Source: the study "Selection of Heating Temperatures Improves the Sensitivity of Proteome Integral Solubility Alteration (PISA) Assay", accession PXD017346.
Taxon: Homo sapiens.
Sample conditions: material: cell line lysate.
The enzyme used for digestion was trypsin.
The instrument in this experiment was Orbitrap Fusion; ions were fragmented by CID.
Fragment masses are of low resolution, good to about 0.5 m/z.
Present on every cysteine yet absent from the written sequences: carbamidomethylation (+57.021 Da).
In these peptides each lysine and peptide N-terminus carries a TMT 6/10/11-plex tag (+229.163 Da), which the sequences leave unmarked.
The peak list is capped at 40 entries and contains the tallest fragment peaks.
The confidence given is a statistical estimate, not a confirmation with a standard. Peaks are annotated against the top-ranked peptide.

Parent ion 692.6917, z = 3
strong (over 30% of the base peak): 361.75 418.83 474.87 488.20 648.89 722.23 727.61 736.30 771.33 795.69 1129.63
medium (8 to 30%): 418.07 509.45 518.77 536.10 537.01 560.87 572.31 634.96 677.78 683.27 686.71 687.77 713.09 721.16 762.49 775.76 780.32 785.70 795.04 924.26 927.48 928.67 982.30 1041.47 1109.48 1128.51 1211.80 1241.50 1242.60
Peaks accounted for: 536.10 y4 | 780.32 y6 | 927.48 y7 | 1041.47 y8 | 1128.51 y9 | 1241.50 y10 | 677.78 y11++ | 795.04 y13++ | 488.20 b2 | 722.23 b4 | 361.75 b4++ | 418.07 b5++ | 474.87 b6++ | 518.77 b7++ | 648.89 b9++ | 713.09 b10++ | 771.33 b11++ | 509.45 b7-H2O++ | 686.71 precursor-H2O+++ | 1242.60 y10 iso1
Putative IDs: {"EEPHLLSNFEDFLTR": "high"}
Mods: only the fixed ones | Molecular formula: C91[13C]4H143N22[15N]O29 | Monoisotopic mass: 2075.0527 Da | Backbone bonds with an ion: 9 of 14 | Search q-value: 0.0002 | From protein: EF-hand calcium-binding domain-containing protein 4B (CRACR2A, Q9BSW2) | Residues: 189-203 | Organism: Homo sapiens